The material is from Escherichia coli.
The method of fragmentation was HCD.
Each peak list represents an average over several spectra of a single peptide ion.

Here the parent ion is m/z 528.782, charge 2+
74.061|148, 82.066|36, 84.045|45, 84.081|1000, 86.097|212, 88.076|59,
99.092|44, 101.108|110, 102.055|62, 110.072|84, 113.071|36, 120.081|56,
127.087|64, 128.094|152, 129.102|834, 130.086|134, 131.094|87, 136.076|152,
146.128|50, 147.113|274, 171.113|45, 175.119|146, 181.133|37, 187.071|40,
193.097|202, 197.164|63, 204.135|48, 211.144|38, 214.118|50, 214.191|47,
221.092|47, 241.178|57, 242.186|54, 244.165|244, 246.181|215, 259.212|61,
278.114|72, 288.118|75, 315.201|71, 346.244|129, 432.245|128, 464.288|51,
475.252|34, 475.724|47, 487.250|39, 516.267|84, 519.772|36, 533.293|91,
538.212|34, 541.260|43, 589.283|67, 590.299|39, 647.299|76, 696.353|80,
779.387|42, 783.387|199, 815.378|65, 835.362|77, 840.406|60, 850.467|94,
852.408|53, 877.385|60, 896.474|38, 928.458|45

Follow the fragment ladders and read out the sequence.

The neutral mass calculated from the precursor m/z 528.782 and charge 2+ is 1055.549 Da.

With water plus a proton (19.018) as the starting point, the y ladder from the C-terminus reads:
y1 147.113: +128.095 = K
y2 246.181: +99.068 = V
y(n) 432.245: +186.064 = tentatively W, or A + D, or E + G, order unknown
y(n) 533.293: +101.048 = T
y(n) 696.353: +163.060 = Y
y(n) 783.387: +87.034 = S
y(n) 928.458: +145.071 = L/I(+31.99)
Remainder from the last y ion to MH+: 128.10 = K

These singly charged ions give only part of the sequence: KL(+31.99)SYT[gap 186.064]VK. Read L as L or I.

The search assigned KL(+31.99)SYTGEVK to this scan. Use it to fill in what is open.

Gap 186.064 -> GE (186.064)
Its calculated mass is 1055.550 Da, and the precursor gives 1055.549.

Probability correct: 99%
Marked peaks:
- 147.11: y1
- 246.18: y2
- 432.25: y4
- 533.29: y5
- 696.35: y6
- 783.39: y7
- 928.46: y8
- 129.10: y1-H2O
- 130.09: y1-NH3
- 516.27: y5-NH3
- 101.11: a1
- 519.77: p-H2O^2
- 288.12: TGE internal
- 74.06: imm. T
- 84.05: imm. E-H2O
- 84.08: imm. K-NH3
- 86.10: imm. L/I
- 102.06: imm. E
- 136.08: imm. Y